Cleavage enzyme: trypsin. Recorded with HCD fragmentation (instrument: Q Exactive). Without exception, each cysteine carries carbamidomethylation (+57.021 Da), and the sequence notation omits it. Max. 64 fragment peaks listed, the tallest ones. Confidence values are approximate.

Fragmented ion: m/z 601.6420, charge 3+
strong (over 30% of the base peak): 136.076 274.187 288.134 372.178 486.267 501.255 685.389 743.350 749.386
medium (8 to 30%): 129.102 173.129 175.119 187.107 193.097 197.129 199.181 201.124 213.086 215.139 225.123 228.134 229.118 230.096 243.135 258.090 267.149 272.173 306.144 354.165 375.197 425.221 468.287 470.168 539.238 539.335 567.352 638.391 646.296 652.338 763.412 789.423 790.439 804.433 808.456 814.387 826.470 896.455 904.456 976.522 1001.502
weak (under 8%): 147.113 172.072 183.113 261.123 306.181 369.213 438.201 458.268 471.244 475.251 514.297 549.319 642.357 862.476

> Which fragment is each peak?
{"y1": 175.119, "y2": 274.187, "y4": 486.267, "y5": 646.296, "y6": 743.350, "y6²⁺": 372.178, "y7": 814.387, "b7": 638.391, "b9": 826.470, "b9-H2O": 808.456, "int. PGTL": 369.213, "int. PCPD": 470.168, "int. PGTLVV": 567.352, "Y immonium": 136.076}

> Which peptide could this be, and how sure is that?
1. APGTLVVSTYAPCPDVR - almost certain

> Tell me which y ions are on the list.
y1, y2, y4, y5, y6 and y7.

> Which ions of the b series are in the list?
b7 and b9.

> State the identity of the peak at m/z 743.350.
The signal at m/z 743.350 is annotated y6: the last 6 residues (PCPDVR), charge 1+.